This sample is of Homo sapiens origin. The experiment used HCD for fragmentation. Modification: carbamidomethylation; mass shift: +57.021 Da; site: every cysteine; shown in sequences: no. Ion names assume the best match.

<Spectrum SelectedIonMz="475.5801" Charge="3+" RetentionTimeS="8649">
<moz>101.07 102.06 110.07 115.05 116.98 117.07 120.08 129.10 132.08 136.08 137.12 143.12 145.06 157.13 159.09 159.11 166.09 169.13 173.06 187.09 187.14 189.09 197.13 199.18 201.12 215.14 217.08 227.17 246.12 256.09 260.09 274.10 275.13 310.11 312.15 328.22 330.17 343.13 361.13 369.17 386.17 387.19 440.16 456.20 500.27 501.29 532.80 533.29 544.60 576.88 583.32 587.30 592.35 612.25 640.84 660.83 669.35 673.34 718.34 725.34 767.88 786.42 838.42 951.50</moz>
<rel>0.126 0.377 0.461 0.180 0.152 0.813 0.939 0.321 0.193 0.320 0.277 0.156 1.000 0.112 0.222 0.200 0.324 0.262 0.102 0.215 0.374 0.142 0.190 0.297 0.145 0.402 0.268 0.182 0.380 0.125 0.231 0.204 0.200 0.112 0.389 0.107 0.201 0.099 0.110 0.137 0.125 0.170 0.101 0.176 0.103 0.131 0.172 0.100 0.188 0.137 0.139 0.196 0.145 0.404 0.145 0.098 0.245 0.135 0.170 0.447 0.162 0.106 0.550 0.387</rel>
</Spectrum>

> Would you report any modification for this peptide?
None to report.

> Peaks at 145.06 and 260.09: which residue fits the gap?
gap=115.03; residue=aspartate (D); residue mass=115.03

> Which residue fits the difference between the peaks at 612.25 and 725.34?
A residue mass of 113.08, that of leucine or isoleucine (L/I), matches the observed gap of 113.09.

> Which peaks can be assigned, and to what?
  166.09 y1+
  612.25 y5+
  725.34 y6+
  838.42 y7+
  951.50 y8+
  532.80 y9++
  583.32 y10++
  640.84 y11++
  669.35 y12++
  145.06 b2+
  260.09 b3+
  361.13 b4+
  587.30 b6+
  343.13 b4-H2O+
  456.20 b5-H2O+
  117.07 a2+
  173.06 GD internal
  187.14 TL-CO internal
  189.09 DT-CO internal
  197.13 TL-H2O internal
  199.18 LL-CO internal
  215.14 TL internal
  217.08 DT internal
  227.17 LL internal
  256.09 GDT-H2O internal
  274.10 GDT internal
  275.13 HH internal
  310.11 HGD internal
  312.15 DTL-H2O internal
  328.22 TLL internal
  330.17 DTL internal
  387.19 GDTL internal
  110.07 imm H
  120.08 imm F

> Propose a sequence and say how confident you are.
1. SGDTLLLLHHGDF (confidence 99%)

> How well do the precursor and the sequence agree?
The error is +6.2 ppm, given a calculated m/z of 475.5771.